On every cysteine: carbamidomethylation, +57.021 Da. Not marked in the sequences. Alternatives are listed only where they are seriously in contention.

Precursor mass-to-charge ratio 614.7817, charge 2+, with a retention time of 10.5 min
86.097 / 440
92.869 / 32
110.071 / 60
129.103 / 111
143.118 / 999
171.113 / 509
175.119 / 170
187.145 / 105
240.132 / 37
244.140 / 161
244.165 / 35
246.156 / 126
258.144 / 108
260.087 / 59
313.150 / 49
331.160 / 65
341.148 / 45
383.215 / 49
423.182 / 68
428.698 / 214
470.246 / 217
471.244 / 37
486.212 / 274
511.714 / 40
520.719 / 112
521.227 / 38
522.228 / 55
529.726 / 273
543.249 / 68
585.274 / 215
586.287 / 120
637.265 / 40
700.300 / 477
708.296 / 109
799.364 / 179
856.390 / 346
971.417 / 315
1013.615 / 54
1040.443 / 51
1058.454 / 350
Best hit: GLSDGVDDSHAR
Posterior probability: 0.99
PTMs: none
Molecular formula: C48H77N17O21
Monoisotopic mass: 1227.5480 Da
Precursor error: +0.7 ppm
Bond coverage: 10 of 11
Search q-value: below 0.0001
From protein: Exodeoxyribonuclease III (BHS09_25950, A0AAE6G365)
Protein's organism: Myxococcus xanthus
Order not shown by the fragments: G1-L2
Matched peaks:
86.097 / 440 immonium L/I
92.869 / 32 ?
110.071 / 60 immonium H
129.103 / 111 ?
143.118 / 999 a2
171.113 / 509 b2
175.119 / 170 y1
187.145 / 105 ?
240.132 / 37 b3-H2O
244.140 / 161 ?
244.165 / 35 ?
246.156 / 126 y2
258.144 / 108 b3
260.087 / 59 SDG internal
313.150 / 49 ?
331.160 / 65 ?
341.148 / 45 ?
383.215 / 49 y3
423.182 / 68 ?
428.698 / 214 y8++
470.246 / 217 y4
471.244 / 37 ?
486.212 / 274 y9++
511.714 / 40 ?
520.719 / 112 y10-H2O++
521.227 / 38 ?
522.228 / 55 ?
529.726 / 273 y10++
543.249 / 68 ?
585.274 / 215 y5
586.287 / 120 ?
637.265 / 40 ?
700.300 / 477 y6
708.296 / 109 ?
799.364 / 179 y7
856.390 / 346 y8
971.417 / 315 y9
1013.615 / 54 ?
1040.443 / 51 y10-H2O
1058.454 / 350 y10

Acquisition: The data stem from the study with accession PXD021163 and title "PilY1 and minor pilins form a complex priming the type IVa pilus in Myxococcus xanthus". The material is from Myxococcus xanthus DK 1622. The sample: strain: DK1622 derivative. Digest: trypsin. Measured on Q Exactive.